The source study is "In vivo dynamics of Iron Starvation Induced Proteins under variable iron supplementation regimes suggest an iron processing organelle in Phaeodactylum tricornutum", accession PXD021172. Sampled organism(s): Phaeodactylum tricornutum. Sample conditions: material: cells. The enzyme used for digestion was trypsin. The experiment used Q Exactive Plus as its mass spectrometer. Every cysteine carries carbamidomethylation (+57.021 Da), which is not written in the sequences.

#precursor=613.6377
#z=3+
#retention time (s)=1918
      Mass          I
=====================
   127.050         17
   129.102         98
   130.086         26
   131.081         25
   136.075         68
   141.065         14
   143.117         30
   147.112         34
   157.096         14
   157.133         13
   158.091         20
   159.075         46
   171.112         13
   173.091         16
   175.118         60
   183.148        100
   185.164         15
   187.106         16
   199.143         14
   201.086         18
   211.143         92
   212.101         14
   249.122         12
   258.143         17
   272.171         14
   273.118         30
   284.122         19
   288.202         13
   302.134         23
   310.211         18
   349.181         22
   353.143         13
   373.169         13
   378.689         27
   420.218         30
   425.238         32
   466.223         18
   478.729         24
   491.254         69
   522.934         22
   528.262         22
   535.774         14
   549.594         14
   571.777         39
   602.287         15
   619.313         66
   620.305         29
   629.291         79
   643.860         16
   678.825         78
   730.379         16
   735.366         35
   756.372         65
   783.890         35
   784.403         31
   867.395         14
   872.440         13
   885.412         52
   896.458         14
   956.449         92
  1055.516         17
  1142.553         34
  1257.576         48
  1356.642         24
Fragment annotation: {"y1 +R": 175.118, "y3 +SS": 349.181, "y4 +A": 420.218, "y5 +A": 491.254, "y6 +Q": 619.313, "y7 +H": 756.372, "y7^2": 378.689, "y8 +E": 885.412, "y9 +A": 956.449, "y9^2": 478.729, "y10 +V": 1055.516, "y10^2": 528.262, "y11 +S": 1142.553, "y11^2": 571.777, "y12 +D": 1257.576, "y12^2": 629.291, "y13 +V": 1356.642, "y13^2": 678.825, "y14^2 +L": 735.366, "y15^2 +P": 783.890, "y15^3": 522.934, "b2 +TG": 159.075, "b3 +N": 273.118, "y1-NH3": 158.091, "y6-NH3": 602.287, "y8-H2O": 867.395, "b2-H2O": 141.065, "b4-NH3": 353.143, "b5-NH3": 466.223, "a2": 131.081, "int. VA-CO": 143.117, "int. VA": 171.112, "int. AE-CO": 173.091, "int. PL-CO": 183.148, "int. SV": 187.106, "int. AE": 201.086, "int. PL": 211.143, "int. NP": 212.101, "int. SVA": 258.143, "int. VDS-H2O": 284.122, "int. VDS": 302.134, "int. PLV": 310.211, "int. DSVA": 373.169, "int. PLVD": 425.238}
Best match: TGNPLVDSVAEHQAASSR (0.99)
Formula: C75H123N25O29
Cleavages seen: 15 of 17
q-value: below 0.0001
Protein match: dolichyl-diphosphooligosaccharide--protein glycotransferase (PHATRDRAFT_55198, B7GE39)
Protein positions: 357-374
Organism: Phaeodactylum tricornutum
Stretches of unproven order: T1-G2